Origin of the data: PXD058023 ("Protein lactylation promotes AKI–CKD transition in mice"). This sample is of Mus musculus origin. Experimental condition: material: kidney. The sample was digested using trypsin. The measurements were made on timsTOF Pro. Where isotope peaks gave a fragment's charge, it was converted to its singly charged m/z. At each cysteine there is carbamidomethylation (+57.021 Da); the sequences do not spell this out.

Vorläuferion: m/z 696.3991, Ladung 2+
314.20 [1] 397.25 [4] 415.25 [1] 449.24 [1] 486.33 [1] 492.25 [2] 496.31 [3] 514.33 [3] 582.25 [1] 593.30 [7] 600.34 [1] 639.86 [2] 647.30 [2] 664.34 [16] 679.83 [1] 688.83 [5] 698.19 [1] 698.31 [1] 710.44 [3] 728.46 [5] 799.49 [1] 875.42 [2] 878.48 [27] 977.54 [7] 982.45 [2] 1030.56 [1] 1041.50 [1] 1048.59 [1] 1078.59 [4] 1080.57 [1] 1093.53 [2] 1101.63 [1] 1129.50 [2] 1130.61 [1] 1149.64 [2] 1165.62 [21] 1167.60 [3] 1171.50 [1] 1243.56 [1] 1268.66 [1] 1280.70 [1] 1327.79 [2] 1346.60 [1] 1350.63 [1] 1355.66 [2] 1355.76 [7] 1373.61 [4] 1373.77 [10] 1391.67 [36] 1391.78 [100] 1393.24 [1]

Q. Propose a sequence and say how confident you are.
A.
1. ILSTVK[hydroxyisobutyryl]ATM[Oxidation]LGR (very likely)

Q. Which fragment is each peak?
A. 314.20 = b3 | 397.25 = b4-H2O | 415.25 = b4 | 486.33 = a5 | 492.25 = y4 | 496.31 = b5-H2O | 514.33 = b5 | 593.30 = y5 | 600.34 = b11-H2O 2+ | 639.86 = y11 2+ | 664.34 = y6 | 710.44 = b6-H2O | 728.46 = b6 | 799.49 = b7 | 878.48 = y7 | 977.54 = y8 | 1030.56 = b9-NH3 | 1078.59 = y9 | 1101.63 = y10-CH4SO | 1165.62 = y10 | 1391.78 = precursor

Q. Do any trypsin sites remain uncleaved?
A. None.